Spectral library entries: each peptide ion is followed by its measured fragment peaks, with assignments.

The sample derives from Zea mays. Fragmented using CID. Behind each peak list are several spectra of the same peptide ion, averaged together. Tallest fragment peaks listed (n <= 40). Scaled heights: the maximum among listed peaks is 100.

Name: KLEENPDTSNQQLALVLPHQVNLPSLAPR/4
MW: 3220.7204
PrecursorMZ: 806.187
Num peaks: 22
597.277 28 b_5-NH3
605.330 26
614.302 30 b_5
628.782 40 b_11 2+
637.295 20
640.368 50 y_6
664.866 70 y_12 2+
684.298 28 b_12-NH3 2+
692.813 44 b_12 2+
721.409 31 y_13 2+
740.840 21 b_13-NH3 2+
749.854 32
770.943 41 y_14 2+
826.384 30 b_7
827.485 49 y_15 2+
862.999 100 y_16 2+
867.491 16 y_8
919.544 62 y_17 2+
927.432 22 b_8
983.569 35 y_18 2+
1014.461 26 b_9
1128.505 18 b_10
Confidence: 99%

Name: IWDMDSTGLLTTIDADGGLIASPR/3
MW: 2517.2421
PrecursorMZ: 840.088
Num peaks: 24
300.166 21 b_2
359.197 40 y_3
415.186 24 b_3
430.234 59 y_4
543.317 78 y_5
649.803 34
650.299 38
656.399 21 y_6
658.804 38
661.256 18 b_5
713.423 40 y_7
714.417 21 y_7 M+1
715.343 19
770.442 96 y_8
885.466 90 y_9
906.354 45 b_8
956.507 57 y_10
991.435 16 a_9
1001.433 15 b_9-H2O
1019.436 54 b_9
1053.522 22 y_11-H2O
1071.530 100 y_11
1132.517 29 b_10
1184.615 26 y_12
Confidence: 99%

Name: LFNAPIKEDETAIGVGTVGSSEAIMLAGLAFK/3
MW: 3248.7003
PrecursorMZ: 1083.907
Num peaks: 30
365.211 59 y_3
446.229 28 b_4
535.317 62 y_5
606.351 77 y_6
665.328 65 b_12 2+
719.432 56 y_7
721.868 37 b_13 2+
750.378 100 b_14 2+
799.912 53 b_15 2+
800.411 68 b_15 2+ M+1
828.918 44
829.433 26
850.475 76 y_8
870.443 71 b_17-NH3 2+
878.943 39 b_17 2+
904.481 47 y_19 2+
905.477 51
919.475 69 b_18-H2O 2+
919.979 97 b_18-H2O 2+ M+1
947.982 18 b_19-H2O 2+
964.564 24
992.009 20
1001.004 45
1034.592 60 y_10
1078.225 89 prec-NH3 3+
1144.056 21 b_23 2+
1163.627 32 y_11
1250.661 25 y_12
1323.653 20
1394.721 43 y_14
Confidence: 99%

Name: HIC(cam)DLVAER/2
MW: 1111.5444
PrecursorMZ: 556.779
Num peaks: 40
223.151 13 a_2
251.145 8 b_2
302.154 3
367.191 4
375.192 4 y_3
411.173 2 b_3
474.259 4 y_4
488.208 3 int C(cam)DLV
496.233 3
526.200 6 b_4
547.768 3 prec-H2O 2+
549.283 4
587.341 20 y_5
611.287 3 a_5
620.351 2
638.251 2
639.281 7 b_5
659.292 4
685.342 3 y_6-NH3
689.407 3
702.367 15 y_6
730.329 6
738.349 6 b_6
753.323 6
771.338 8
801.365 9
809.384 3 b_7
844.385 2 y_7-H2O
845.372 3 y_7-NH3
852.393 5
862.395 100 y_7
870.402 5
907.477 10
930.407 9
938.426 2 b_8
969.470 4
975.478 37 y_8
978.505 9
985.461 2
1001.444 7
Confidence: 99%